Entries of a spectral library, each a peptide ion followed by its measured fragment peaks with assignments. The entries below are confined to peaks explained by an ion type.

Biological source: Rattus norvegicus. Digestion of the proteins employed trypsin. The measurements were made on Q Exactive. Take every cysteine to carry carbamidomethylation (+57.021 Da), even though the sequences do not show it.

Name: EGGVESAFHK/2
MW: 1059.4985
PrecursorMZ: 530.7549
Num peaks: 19
120.081 162 imm F
129.102 999 y1-H2O
130.086 198 y1-NH3
147.113 331 y1
169.060 322 b2-H2O
187.070 118 b2
244.091 234 b3
266.159 304 y2-H2O
284.171 634 y2
285.132 164 internal-FH
325.150 258 b4-H2O
431.238 236 y3
443.204 145 internal-SAFH
454.195 112 b5-H2O
502.281 171 y4
589.310 750 y5
700.345 410 y6-H2O
718.355 891 y6
817.417 187 y7
How sure: very strong, 99%

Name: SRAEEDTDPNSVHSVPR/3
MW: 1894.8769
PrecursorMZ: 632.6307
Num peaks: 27
175.118 82 y1
212.103 129 internal-PN
227.113 51 b2-NH3
255.144 78 y2-NH3
272.172 174 y2
281.123 93 internal-PNS-H2O
298.171 160 y5²⁺
299.134 91 internal-PNS
371.243 63 y3
444.217 58 b4
458.274 431 y4
488.251 67 y9-NH3²⁺
496.764 260 y9²⁺
573.265 73 b5
595.328 599 y5
688.283 218 b6
694.405 121 y6
781.428 168 y7
789.341 53 b7
886.349 49 b8-H2O
895.478 96 y8
904.365 999 b8
992.533 90 y9
1115.470 48 b10
1184.468 50 b11-H2O
1202.495 46 b11
1301.554 49 b12
How sure: very strong, 99%

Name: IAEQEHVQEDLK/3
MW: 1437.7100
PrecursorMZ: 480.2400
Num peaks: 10
129.102 999 y1-H2O
130.086 527 y1-NH3
147.113 857 y1
157.133 338 a2
185.129 156 b2
260.198 623 y2
375.229 151 y3
663.318 209 y11²⁺
731.387 283 y6
868.448 150 y7
How sure: strong, 90%

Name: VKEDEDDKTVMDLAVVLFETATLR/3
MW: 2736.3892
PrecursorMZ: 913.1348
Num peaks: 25
120.080 155 imm F
175.118 199 y1
185.165 137 internal-VL-CO
201.122 120 internal-TV
213.159 171 internal-VL
228.171 129 b2
229.119 72 internal-DL
300.153 89 internal-DLA
360.159 80 internal-MDL
389.252 98 y3
460.292 117 y4
561.331 313 y5
690.380 372 y6
703.309 118 b12²⁺
759.856 102 b13²⁺
795.370 239 b14²⁺
837.446 999 y7
839.451 90 y15²⁺
844.900 157 b15²⁺
950.516 796 y8
959.436 65 b8
1049.583 666 y9
1148.674 312 y10
1159.532 98 b10
1219.692 230 y11
How sure: very strong, 99%

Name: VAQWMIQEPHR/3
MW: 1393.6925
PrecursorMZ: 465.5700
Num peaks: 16
143.118 476 a2
159.091 403 imm W
171.112 333 b2
175.119 532 y1
200.104 281 internal-AQ
290.131 201 internal-WM-CO
312.176 101 y2
318.126 182 internal-WM
386.181 134 internal-AQW
409.231 999 y3
538.271 309 y4
649.300 198 y5-NH3
666.331 681 y5
779.423 566 y6
910.461 442 y7
1096.532 159 y8
How sure: very strong, 99%